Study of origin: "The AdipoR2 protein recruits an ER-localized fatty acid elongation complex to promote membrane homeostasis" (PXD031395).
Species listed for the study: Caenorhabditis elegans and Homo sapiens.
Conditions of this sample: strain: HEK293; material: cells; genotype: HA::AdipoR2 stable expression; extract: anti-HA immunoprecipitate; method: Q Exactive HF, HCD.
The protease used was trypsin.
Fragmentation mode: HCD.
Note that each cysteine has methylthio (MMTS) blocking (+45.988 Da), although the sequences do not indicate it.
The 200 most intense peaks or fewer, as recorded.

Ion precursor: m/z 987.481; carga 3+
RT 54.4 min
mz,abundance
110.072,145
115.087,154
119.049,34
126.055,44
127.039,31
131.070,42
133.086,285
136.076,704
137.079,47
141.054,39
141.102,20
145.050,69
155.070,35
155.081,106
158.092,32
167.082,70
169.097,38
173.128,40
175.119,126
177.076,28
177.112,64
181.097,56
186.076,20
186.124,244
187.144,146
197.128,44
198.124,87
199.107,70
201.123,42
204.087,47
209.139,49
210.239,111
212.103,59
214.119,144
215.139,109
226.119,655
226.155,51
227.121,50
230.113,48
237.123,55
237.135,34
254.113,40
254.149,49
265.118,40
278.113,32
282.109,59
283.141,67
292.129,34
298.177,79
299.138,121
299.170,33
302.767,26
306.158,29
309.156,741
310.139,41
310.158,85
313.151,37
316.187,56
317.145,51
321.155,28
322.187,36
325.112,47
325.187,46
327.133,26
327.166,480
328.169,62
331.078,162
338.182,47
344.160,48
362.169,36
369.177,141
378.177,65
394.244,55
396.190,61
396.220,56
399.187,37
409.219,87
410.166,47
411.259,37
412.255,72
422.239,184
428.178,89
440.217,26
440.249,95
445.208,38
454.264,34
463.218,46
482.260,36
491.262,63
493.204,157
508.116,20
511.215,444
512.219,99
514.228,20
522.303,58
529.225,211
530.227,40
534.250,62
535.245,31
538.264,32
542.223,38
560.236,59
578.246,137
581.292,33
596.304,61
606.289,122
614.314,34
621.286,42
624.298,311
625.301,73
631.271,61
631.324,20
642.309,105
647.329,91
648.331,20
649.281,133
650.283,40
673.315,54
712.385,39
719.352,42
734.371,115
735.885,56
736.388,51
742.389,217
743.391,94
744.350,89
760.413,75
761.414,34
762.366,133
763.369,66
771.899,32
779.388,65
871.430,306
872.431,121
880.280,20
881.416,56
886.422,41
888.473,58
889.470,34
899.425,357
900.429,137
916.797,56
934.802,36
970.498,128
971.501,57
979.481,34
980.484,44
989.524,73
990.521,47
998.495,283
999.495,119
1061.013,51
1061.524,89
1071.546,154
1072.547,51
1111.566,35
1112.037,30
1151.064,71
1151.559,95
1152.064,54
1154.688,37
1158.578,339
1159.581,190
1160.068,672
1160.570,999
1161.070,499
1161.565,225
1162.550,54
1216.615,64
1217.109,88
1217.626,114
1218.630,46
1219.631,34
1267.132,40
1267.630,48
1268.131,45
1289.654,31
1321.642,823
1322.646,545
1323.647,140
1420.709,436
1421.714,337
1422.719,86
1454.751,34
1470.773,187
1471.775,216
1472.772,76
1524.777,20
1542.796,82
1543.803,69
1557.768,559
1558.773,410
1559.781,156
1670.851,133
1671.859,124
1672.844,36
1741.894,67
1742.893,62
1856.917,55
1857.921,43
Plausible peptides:
1) DSPQTIPTYTDALHVYSTVEGYIAYR - secure
Elemental formula: C134H198N32O44; Theoretical neutral mass: 2959.4240 Da; Matched intensity: 66%; Protein: Caspase-14 (CASP14, P31944); Position in protein: 154-179; Precursor neutral mass: 2959.421 Da; Residues whose order the peaks leave open: D1-Q4, P7-T8, G21-Y22
Fragment matches: {"110.072": "H immonium", "136.076": "Y immonium", "137.079": "Y immonium M+1", "158.092": "y1-17", "173.128": "int(TV-28)", "175.119": "y1", "181.097": "int(PT-18)", "187.144": "int(TI-28)", "197.128": "int(TI-18)", "198.124": "int(PQ-28)", "199.107": "int(PT)", "201.123": "int(TV)", "209.139": "int(HV-28)", "212.103": "int(QT-18)", "215.139": "int(TI)", "226.119": "int(PQ)", "227.121": "int(PQ) M+1", "230.113": "int(QT)", "237.123": "int(TY-28)", "237.135": "int(HV)", "265.118": "int(TY)", "282.109": "b3-18", "309.156": "int(PQT-18)", "310.158": "int(PQT-18) M+1", "313.151": "int(SPQ)", "321.155": "y2-17", "322.187": "int(ALH)", "327.166": "int(PQT)", "328.169": "int(PQT) M+1", "338.182": "y2", "344.160": "int(PTY-18)", "362.169": "int(PTY)", "409.219": "y3", "410.166": "b4-18", "428.178": "b4", "440.249": "int(PQTI)", "463.218": "int(PTYT)", "511.215": "b5-18", "512.219": "b5-18 M+1", "522.303": "y4", "529.225": "b5", "530.227": "b5 M+1", "578.246": "int(PTYTD)", "614.314": "a6", "624.298": "b6-18", "625.301": "b6-18 M+1", "642.309": "b6", "649.281": "int(PTYTDA)", "650.283": "int(PTYTDA) M+1", "742.389": "y6", "743.391": "y6 M+1", "779.388": "y13(2+)", "871.430": "y7", "872.431": "y7 M+1", "970.498": "y8", "971.501": "y8 M+1", "979.481": "y17(2+)", "1061.013": "y18(2+)", "1061.524": "y18(2+) M+1", "1071.546": "y9", "1072.547": "y9 M+1", "1151.064": "y20-18(2+)", "1151.559": "y20-18(2+) M+1", "1152.064": "y20-18(2+) M+2", "1158.578": "y10", "1159.581": "y10 M+1", "1160.068": "y20(2+)", "1160.570": "y20(2+) M+1", "1161.070": "y20(2+) M+2", "1161.565": "y20(2+) M+3", "1216.615": "y21(2+)", "1217.109": "y21(2+) M+1", "1267.132": "y22(2+)", "1267.630": "y22(2+) M+1", "1268.131": "y22(2+) M+2", "1321.642": "y11", "1322.646": "y11 M+1", "1323.647": "y11 M+2", "1420.709": "y12", "1421.714": "y12 M+1", "1422.719": "y12 M+2", "1557.768": "y13", "1558.773": "y13 M+1", "1559.781": "y13 M+2", "1670.851": "y14", "1671.859": "y14 M+1", "1741.894": "y15", "1742.893": "y15 M+1", "1856.917": "y16", "1857.921": "y16 M+1"}